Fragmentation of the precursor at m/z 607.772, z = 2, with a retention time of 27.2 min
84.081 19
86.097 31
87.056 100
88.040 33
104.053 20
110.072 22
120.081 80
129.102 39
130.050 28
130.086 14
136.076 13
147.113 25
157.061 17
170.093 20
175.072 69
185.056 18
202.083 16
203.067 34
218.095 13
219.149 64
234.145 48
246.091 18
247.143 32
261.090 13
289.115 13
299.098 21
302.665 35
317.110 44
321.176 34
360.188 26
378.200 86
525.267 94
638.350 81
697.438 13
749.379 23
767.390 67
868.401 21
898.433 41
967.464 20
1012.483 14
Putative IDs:
#1 DSNMELFGSSK (confidence 0.99)
Molecular formula: C50H79N13O20S | Matched intensity: 80% | Source protein: Actin modulator protein (EmuJ_000882500, A0A068Y8T5) | Protein positions: 56-66 | Organism: Echinococcus multilocularis | Neutral mass: 1213.529 Da | Order not shown by the fragments: D1-S2
Fragment matches:
- y1, 147.113
- y2, 234.145
- y3, 321.176
- y4, 378.200
- y5, 525.267
- y6, 638.350
- y7, 767.390
- y8, 898.433
- y9, 1012.483
- b2, 203.067
- b3, 317.110
- y1-H2O, 129.102
- y1-NH3, 130.086
- y4-H2O, 360.188
- y7-H2O, 749.379
- b2-H2O, 185.056
- b3-H2O, 299.098
- a1, 88.040
- a2, 175.072
- a3, 289.115
- internal-SN, 202.083
- internal-NM-CO, 218.095
- internal-NM, 246.091
- internal-ME, 261.090
- K-NH3 immonium, 84.081
- L/I immonium, 86.097
- N immonium, 87.056
- M immonium, 104.053
- F immonium, 120.081

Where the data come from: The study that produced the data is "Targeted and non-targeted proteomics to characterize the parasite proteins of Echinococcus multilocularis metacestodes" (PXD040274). The specimen is from Echinococcus multilocularis. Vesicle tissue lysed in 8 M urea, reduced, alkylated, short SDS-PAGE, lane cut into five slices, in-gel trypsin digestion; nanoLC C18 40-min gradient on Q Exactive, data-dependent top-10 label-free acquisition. Conditions of this sample: material: metacestode vesicle tissue; method: nanoLC C18, Q Exactive, data-dependent label-free. The protease here was trypsin. Fragmentation = HCD.